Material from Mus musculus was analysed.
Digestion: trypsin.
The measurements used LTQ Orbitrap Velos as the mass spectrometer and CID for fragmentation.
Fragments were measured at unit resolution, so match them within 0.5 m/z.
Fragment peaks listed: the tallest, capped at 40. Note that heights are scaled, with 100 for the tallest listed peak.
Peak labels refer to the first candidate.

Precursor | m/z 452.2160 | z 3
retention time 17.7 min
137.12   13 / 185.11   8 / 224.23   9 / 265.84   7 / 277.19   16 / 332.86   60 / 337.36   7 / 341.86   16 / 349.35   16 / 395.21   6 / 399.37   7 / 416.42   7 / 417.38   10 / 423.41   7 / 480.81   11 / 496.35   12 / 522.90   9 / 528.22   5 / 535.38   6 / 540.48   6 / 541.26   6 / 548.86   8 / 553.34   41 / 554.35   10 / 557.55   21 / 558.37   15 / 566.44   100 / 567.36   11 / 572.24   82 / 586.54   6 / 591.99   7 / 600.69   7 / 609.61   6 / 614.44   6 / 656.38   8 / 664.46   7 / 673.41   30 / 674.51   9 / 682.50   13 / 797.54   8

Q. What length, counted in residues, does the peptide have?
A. The peptide has 12 residues.

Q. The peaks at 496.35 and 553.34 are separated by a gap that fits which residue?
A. The step is 56.99; glycine (G) has residue mass 57.02 and matches it.

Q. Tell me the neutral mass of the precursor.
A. Neutral mass = 3 × (m/z − 1.00728) = 1353.626 Da.

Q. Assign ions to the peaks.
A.
mz,ion
349.35,y3 +GHK[Label:13C(6)15N(2)]
496.35,y4 +F
553.34,y5 +G
277.19,y5^2
682.50,y6 +E
341.86,y6^2
797.54,y7 +D
399.37,y7^2
480.81,y8^2 +Y
566.44,y10^2 +GN
224.23,b2 +SK[Label:13C(6)15N(2)]
395.21,b4 +GN
673.41,b6 +YD
337.36,b6^2
137.12,y1-18
535.38,y5-18
664.46,y6-18
332.86,y6-18^2
557.55,y10-18^2
656.38,b6-17
591.99,b11-18^2
554.35,y5+i
674.51,b6+i

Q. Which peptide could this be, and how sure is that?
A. SK[Label:13C(6)15N(2)]GNYDEGFGHK[Label:13C(6)15N(2)] [firm, 99%]

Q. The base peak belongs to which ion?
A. m/z 566.44 represents y10^2, namely the last 10 residues (GNYDEGFGHK), charge 2+.

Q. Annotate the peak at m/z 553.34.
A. What appears at m/z 553.34 is y5, namely the last 5 residues (GFGHK), charge 1+.

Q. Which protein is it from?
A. LIM domain and actin-binding protein 1 (Lima1, Q9ERG0), residues 446 to 457 (other genes whose proteins hold it: 1).